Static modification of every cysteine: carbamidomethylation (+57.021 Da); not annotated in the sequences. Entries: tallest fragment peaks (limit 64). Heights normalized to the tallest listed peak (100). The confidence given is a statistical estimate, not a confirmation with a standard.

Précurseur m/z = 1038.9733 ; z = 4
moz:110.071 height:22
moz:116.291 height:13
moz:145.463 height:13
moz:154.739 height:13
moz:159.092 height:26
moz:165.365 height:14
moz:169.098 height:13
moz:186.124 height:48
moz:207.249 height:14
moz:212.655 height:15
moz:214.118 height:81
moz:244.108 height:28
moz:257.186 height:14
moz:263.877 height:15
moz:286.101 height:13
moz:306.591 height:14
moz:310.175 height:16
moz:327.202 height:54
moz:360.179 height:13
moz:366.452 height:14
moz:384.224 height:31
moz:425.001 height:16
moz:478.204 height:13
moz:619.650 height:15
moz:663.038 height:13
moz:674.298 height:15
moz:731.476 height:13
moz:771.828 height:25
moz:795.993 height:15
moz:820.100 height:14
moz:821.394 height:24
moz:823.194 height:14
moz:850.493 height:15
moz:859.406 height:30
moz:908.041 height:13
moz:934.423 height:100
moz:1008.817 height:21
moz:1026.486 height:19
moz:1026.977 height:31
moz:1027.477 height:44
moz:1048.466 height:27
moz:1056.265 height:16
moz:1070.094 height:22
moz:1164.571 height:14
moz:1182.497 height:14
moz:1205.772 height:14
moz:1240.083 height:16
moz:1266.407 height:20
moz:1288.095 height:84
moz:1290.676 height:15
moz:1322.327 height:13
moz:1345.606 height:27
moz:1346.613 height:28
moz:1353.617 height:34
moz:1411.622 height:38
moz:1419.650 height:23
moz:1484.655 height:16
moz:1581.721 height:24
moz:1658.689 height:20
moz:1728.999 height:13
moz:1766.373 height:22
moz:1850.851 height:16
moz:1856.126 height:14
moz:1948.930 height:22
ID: NVLGWQDANSTEFDPTTSHPVVVDMPEHNPGQMGGTMR with an M+1 precursor - highly likely, 90%
Share of listed intensity explained: 45%; Backbone bonds with an ion: 11 of 37; Protein: CTP synthase 1 (CTPS1, P17812); Residues: 412-449; Protein's organism: Homo sapiens; Residues the ladder does not order: W5-F13, P15-D24, E27-H28, P30-R38
Identified fragments:
moz:110.071 height:22 ion:immonium H
moz:116.291 height:13 ion:?
moz:145.463 height:13 ion:?
moz:154.739 height:13 ion:?
moz:159.092 height:26 ion:immonium W
moz:165.365 height:14 ion:?
moz:169.098 height:13 ion:?
moz:186.124 height:48 ion:a2
moz:207.249 height:14 ion:?
moz:212.655 height:15 ion:?
moz:214.118 height:81 ion:b2
moz:244.108 height:28 ion:internal GW
moz:257.186 height:14 ion:?
moz:263.877 height:15 ion:?
moz:286.101 height:13 ion:?
moz:306.591 height:14 ion:?
moz:310.175 height:16 ion:b3-NH3
moz:327.202 height:54 ion:b3
moz:360.179 height:13 ion:?
moz:366.452 height:14 ion:?
moz:384.224 height:31 ion:b4
moz:425.001 height:16 ion:?
moz:478.204 height:13 ion:internal PEHN
moz:619.650 height:15 ion:?
moz:663.038 height:13 ion:?
moz:674.298 height:15 ion:?
moz:731.476 height:13 ion:?
moz:771.828 height:25 ion:y14++
moz:795.993 height:15 ion:?
moz:820.100 height:14 ion:?
moz:821.394 height:24 ion:?
moz:823.194 height:14 ion:?
moz:850.493 height:15 ion:?
moz:859.406 height:30 ion:?
moz:908.041 height:13 ion:?
moz:934.423 height:100 ion:y9
moz:1008.817 height:21 ion:?
moz:1026.486 height:19 ion:?
moz:1026.977 height:31 ion:?
moz:1027.477 height:44 ion:?
moz:1048.466 height:27 ion:y10
moz:1056.265 height:16 ion:?
moz:1070.094 height:22 ion:?
moz:1164.571 height:14 ion:?
moz:1182.497 height:14 ion:?
moz:1205.772 height:14 ion:?
moz:1240.083 height:16 ion:?
moz:1266.407 height:20 ion:?
moz:1288.095 height:84 ion:y24++
moz:1290.676 height:15 ion:?
moz:1322.327 height:13 ion:?
moz:1345.606 height:27 ion:y25++
moz:1346.613 height:28 ion:y37+++
moz:1353.617 height:34 ion:?
moz:1411.622 height:38 ion:y13
moz:1419.650 height:23 ion:b26++
moz:1484.655 height:16 ion:?
moz:1581.721 height:24 ion:?
moz:1658.689 height:20 ion:?
moz:1728.999 height:13 ion:?
moz:1766.373 height:22 ion:?
moz:1850.851 height:16 ion:?
moz:1856.126 height:14 ion:?
moz:1948.930 height:22 ion:?

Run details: The sample originates from Homo sapiens. Experimental condition: clinical group: histologically normal; time: adult; material: ovary; extract: SDS-PAGE gel protein fractionation; method: gel fractionation, LTQ Orbitrap Elite; fraction: 12. Digestion of the proteins employed trypsin. The method of fragmentation was HCD.